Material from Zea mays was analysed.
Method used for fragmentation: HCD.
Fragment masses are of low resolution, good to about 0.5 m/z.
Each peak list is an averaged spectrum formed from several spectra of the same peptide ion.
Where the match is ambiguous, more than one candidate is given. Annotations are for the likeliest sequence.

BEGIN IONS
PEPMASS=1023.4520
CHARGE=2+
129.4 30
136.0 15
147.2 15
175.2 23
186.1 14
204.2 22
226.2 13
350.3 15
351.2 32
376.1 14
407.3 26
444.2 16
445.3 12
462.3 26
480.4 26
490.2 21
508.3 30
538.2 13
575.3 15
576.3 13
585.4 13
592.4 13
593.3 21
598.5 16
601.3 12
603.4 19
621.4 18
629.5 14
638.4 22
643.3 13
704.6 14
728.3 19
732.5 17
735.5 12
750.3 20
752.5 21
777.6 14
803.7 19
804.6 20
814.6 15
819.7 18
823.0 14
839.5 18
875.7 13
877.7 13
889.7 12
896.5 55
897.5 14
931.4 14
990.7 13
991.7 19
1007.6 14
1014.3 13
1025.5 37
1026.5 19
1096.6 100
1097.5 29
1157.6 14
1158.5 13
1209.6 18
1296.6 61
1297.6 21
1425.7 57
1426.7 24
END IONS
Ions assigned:
147.2  y1 +K
204.2  y2 +G
351.2  y3 +F
480.4  y4 +E
638.4  y6 +SA
752.5  y7 +N
839.5  y8 +S
896.5  y9 +G
1025.5  y10 +E
1096.6  y11 +A
1209.6  y12 +I
1296.6  y13 +S
1425.7  y14 +E
508.3  b5
621.4  b6 +I
750.3  b7 +E
186.1  y2-H2O
462.3  y4-H2O
490.2  b5-H2O
593.3  a6
897.5  y9 isotope
1026.5  y10 isotope
1097.5  y11 isotope
1297.6  y13 isotope
1426.7  y14 isotope
Candidate sequences:
1. TGSM[Oxidation]DIESIAEGSNSAEFGK	firm
Molecular formula: C83H132N22O36S | Monoisotopic mass: 2044.8895 Da